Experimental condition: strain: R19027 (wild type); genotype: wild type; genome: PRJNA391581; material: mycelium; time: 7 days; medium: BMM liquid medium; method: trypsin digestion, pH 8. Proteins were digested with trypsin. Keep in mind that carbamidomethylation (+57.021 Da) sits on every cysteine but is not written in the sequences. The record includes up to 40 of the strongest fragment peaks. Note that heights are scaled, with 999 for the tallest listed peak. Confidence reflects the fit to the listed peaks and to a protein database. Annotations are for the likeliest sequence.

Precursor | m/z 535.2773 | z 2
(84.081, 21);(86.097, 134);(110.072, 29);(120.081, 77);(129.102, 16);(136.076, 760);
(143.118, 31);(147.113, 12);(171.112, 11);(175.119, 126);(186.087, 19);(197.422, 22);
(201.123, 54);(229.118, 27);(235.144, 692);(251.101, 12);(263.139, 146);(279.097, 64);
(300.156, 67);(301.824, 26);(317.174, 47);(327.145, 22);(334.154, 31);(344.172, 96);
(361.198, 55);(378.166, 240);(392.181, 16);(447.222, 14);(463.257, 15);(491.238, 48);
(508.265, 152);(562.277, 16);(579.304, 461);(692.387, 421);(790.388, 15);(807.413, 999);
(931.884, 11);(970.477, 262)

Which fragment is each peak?
175.119 (y1+); 361.198 (y2+); 508.265 (y3+); 579.304 (y4+); 692.387 (y5+); 807.413 (y6+); 970.477 (y7+); 263.139 (b2+); 378.166 (b3+); 344.172 (y2-NH3+); 491.238 (y3-NH3+); 790.388 (y6-NH3+); 235.144 (a2+); 201.123 (int DI-CO); 229.118 (int DI); 251.101 (int YD-CO); 279.097 (int YD); 300.156 (int DIA); 334.154 (int FW); 392.181 (int YDI); 447.222 (int DIAF); 86.097 (Imm-L/I); 120.081 (Imm-F); 136.076 (Imm-Y)

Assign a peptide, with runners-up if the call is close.
VYDIAFWR (near certain, 99%)

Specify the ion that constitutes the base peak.
The identity of the m/z 807.413 peak is y6+: the last 6 residues (DIAFWR), charge 1+.

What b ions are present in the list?
b2 and b3.